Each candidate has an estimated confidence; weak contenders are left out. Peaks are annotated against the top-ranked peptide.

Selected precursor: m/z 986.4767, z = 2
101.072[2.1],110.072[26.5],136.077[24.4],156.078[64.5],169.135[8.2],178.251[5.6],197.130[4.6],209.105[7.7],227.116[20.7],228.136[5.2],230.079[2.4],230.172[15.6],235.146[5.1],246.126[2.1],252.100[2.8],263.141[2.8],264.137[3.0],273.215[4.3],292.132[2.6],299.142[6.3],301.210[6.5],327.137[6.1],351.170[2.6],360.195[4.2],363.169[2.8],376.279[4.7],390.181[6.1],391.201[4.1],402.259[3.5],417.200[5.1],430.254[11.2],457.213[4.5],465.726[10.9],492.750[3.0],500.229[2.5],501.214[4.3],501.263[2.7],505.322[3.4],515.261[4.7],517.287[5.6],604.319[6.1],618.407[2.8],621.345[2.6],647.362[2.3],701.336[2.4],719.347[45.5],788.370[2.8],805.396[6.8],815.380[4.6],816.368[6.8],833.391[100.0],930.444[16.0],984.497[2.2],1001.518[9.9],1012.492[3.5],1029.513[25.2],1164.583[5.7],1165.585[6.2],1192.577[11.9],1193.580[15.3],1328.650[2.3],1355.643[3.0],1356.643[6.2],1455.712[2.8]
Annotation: 156.078 = y(1) +H, 227.116 = y(2) +A, 390.181 = y(3) +Y, 301.210 = b(1) +(+229.16)-A, 430.254 = b(2) +E, 517.287 = b(3) +S, 604.319 = b(4) +S, 719.347 = b(5) +D, 833.391 = b(6) +N, 930.444 = b(7) +P, 1029.513 = b(8) +V, 1192.577 = b(9) +Y, 1355.643 = b(10) +Y, 209.105 = y(2)-H2O, 500.229 = y(4)-H2O, 501.214 = y(4)-NH3, 701.336 = b(5)-H2O, 815.380 = b(6)-H2O, 816.368 = b(6)-NH3, 1012.492 = b(8)-NH3, 273.215 = a(1), 402.259 = a(2), 805.396 = a(6), 1001.518 = a(8), 1164.583 = a(9), 169.135 = internal PV-CO, 197.130 = internal PV, 228.136 = internal VQ, 230.079 = internal DN, 235.146 = internal VY-CO, 263.141 = internal VY, 264.137 = internal QY-CO, 292.132 = internal QY, 299.142 = internal YY-CO, 327.137 = internal YY, 360.195 = internal PVY, 363.169 = internal QYA, 391.201 = internal YVQ, 101.072 = imm(Q), 110.072 = imm(H), 136.077 = imm(Y), 230.172 = whole tag, 1165.585 = a(9) isotope, 1193.580 = b(9) isotope
Likeliest peptide: (+229.16)-AESSDNPVYYVQYAH
Match probability: 99%
Modified residues: a TMT 6/10/11-plex tag on the N-terminus
Molecular formula: C86[13C]4H127N20[15N]O29
Explained intensity: 87%
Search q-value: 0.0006
Protein match: Arginine--tRNA ligase (argS, B8FZ89)
Neutral mass: 1970.939 Da
Specificity: one end was not made by the enzyme
Order not fixed by the main ion series: V11-Q12

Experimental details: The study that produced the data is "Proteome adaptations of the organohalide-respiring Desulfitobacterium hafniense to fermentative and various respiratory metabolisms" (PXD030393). This one is from Desulfitobacterium hafniense DCB-2. Conditions of this sample: strain: DCB-2; material: cells; extract: OFF-Gel peptide fraction; fraction: 01. Peptides were generated by digestion with trypsin. The measurements used Orbitrap Fusion Lumos as the mass spectrometer and HCD for fragmentation.